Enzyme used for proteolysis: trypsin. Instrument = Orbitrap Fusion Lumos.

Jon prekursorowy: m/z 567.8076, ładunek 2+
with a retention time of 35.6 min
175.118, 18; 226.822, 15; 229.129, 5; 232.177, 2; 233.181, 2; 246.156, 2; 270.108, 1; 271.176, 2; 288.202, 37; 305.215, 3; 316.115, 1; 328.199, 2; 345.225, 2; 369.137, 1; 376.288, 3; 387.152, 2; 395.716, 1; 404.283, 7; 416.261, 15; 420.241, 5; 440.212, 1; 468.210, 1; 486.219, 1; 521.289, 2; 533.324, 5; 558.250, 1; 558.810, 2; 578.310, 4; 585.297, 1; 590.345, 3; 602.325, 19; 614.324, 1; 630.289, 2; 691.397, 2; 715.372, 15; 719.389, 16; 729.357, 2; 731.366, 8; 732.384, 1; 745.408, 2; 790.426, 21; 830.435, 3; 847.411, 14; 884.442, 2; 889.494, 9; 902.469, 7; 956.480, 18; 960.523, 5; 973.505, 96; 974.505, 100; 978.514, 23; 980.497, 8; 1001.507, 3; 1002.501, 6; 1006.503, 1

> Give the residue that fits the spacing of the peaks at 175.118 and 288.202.
The match is leucine or isoleucine (L/I): gap 113.084, residue mass 113.084.

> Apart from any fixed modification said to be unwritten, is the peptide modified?
Yes; a TMTpro tag on the N-terminus.

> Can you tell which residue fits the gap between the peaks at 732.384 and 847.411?
Here the gap is 115.027, a match for aspartate (D) with its residue mass of 115.027.

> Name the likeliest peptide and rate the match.
(tmtpro)-DTGPGDLR
Reliability: 99%

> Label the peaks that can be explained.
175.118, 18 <y1>; 226.822, 15 <unknown>; 229.129, 5 <unknown>; 232.177, 2 <unknown>; 233.181, 2 <unknown>; 246.156, 2 <unknown>; 270.108, 1 <unknown>; 271.176, 2 <y2-17>; 288.202, 37 <y2>; 305.215, 3 <cleaved tag>; 316.115, 1 <unknown>; 328.199, 2 <unknown>; 345.225, 2 <unknown>; 369.137, 1 <unknown>; 376.288, 3 <unknown>; 387.152, 2 <unknown>; 395.716, 1 <unknown>; 404.283, 7 <unknown>; 416.261, 15 <unknown>; 420.241, 5 <b1>; 440.212, 1 <unknown>; 468.210, 1 <unknown>; 486.219, 1 <unknown>; 521.289, 2 <b2>; 533.324, 5 <unknown>; 558.250, 1 <unknown>; 558.810, 2 <unknown>; 578.310, 4 <b3>; 585.297, 1 <unknown>; 590.345, 3 <unknown>; 602.325, 19 <unknown>; 614.324, 1 <y6>; 630.289, 2 <unknown>; 691.397, 2 <unknown>; 715.372, 15 <y7>; 719.389, 16 <unknown>; 729.357, 2 <unknown>; 731.366, 8 <unknown>; 732.384, 1 <b5>; 745.408, 2 <unknown>; 790.426, 21 <unknown>; 830.435, 3 <unknown>; 847.411, 14 <b6>; 884.442, 2 <unknown>; 889.494, 9 <unknown>; 902.469, 7 <unknown>; 956.480, 18 <unknown>; 960.523, 5 <unknown>; 973.505, 96 <unknown>; 974.505, 100 <unknown>; 978.514, 23 <unknown>; 980.497, 8 <unknown>; 1001.507, 3 <unknown>; 1002.501, 6 <unknown>; 1006.503, 1 <unknown>
Probably mixed in: (tmtpro)-VEGEAVAR/2 at m/z 567.83, with y2 246.156, y3 345.225, y4 416.261, b2 533.324, b3 590.345, y6 602.325, b4 719.389, y7 731.366, b5 790.426, b6 889.494